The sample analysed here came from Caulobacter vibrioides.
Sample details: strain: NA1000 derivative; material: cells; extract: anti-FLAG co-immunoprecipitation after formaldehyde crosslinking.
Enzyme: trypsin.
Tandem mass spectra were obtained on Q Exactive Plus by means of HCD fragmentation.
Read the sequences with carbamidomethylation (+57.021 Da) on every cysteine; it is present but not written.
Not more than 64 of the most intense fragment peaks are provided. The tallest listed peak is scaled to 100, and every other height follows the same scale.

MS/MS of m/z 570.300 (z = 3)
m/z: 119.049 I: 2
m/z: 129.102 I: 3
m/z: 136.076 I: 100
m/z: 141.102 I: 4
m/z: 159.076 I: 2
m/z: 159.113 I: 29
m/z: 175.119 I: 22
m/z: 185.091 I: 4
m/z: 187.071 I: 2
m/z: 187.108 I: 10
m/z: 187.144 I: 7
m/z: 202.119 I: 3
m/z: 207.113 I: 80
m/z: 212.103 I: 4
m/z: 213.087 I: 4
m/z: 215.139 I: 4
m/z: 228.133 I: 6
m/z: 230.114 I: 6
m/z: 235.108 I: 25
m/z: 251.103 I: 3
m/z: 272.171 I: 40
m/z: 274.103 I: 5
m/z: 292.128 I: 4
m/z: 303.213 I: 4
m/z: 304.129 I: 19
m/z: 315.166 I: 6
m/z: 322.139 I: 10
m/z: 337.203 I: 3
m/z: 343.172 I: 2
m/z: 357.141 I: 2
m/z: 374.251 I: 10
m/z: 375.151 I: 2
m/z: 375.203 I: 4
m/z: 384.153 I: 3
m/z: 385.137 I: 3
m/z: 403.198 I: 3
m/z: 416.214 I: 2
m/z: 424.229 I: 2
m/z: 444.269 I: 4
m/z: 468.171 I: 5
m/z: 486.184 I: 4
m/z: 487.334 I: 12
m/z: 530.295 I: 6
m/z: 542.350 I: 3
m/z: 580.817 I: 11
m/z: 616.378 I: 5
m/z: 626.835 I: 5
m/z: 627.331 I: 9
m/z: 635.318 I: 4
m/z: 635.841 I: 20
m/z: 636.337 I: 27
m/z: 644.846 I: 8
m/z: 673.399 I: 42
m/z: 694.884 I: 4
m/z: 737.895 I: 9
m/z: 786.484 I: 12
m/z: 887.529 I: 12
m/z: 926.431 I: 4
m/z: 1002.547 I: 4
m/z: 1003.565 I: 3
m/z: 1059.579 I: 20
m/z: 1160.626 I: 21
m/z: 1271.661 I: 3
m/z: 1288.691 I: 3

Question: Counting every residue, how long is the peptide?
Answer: Length: 16 residues.

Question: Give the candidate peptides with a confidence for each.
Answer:
1. AYSVQTGDTLGEIAKR | 99%

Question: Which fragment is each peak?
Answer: imm. Y (136.076), int TG (159.076), int SV-CO (159.113), y1+ (175.119), int GE (187.071), int SV (187.108), int TL-CO (187.144), int QT-CO (202.119), a2+ (207.113), int QT-H2O (212.103), int TL (215.139), int VQ (228.133), int QT (230.114), b2+ (235.108), int YS (251.103), int TGD (274.103), y2+ (303.213), b3-H2O+ (304.129), int SVQ (315.166), b3+ (322.139), y6++ (337.203), y3+ (374.251), int TGDT (375.151), b4-H2O+ (403.198), int SVQT (416.214), y8++ (444.269), y4+ (487.334), y10++ (530.295), y11++ (580.817), y5+ (616.378), y12-H2O++ (635.841), y12-NH3++ (636.337), y12++ (644.846), y6+ (673.399), y14++ (737.895), y7+ (786.484), y8+ (887.529), y10+ (1059.579), y11+ (1160.626), y12-NH3+ (1271.661), y12+ (1288.691)

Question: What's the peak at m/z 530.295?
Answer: The annotation at m/z 530.295 is y10++, which stands for the last 10 residues (GDTLGEIAKR), charge 2+.